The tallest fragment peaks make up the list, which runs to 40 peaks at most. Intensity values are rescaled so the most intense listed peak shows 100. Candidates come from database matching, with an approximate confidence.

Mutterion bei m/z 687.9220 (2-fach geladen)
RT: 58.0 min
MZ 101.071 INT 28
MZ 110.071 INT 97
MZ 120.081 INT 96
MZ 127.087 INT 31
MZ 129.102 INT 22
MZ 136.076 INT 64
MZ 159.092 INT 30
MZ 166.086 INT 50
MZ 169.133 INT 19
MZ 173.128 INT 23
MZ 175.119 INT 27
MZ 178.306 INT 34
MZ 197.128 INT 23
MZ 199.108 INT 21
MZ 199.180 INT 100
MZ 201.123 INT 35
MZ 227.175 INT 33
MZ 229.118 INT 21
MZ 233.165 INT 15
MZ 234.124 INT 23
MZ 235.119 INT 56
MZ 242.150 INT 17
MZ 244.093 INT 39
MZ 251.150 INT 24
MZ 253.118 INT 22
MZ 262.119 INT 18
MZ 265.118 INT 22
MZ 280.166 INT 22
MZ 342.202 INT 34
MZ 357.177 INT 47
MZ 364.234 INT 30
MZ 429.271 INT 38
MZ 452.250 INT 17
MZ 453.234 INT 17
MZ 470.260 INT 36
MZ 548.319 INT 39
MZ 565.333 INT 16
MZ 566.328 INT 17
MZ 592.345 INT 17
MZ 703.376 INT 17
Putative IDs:
1) LLQDILIHPTVL: 0.75
Peak labels: 429.271 [y4+] | 566.328 [y5+] | 227.175 [b2+] | 470.260 [b4+] | 548.319 [y5-H2O+] | 452.250 [b4-H2O+] | 453.234 [b4-NH3+] | 565.333 [b5-H2O+] | 199.180 [a2+] | 342.202 [int. DIL] | 357.177 [int. LQD] | 364.234 [int. LIH] | 101.071 [Q immonium] | 110.071 [H immonium]

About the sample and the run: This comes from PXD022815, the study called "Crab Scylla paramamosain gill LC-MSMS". The specimen is from Scylla paramamosain. Protein digestion was performed with trypsin. For these measurements the instrument was Orbitrap Fusion Lumos and fragmentation was done by HCD.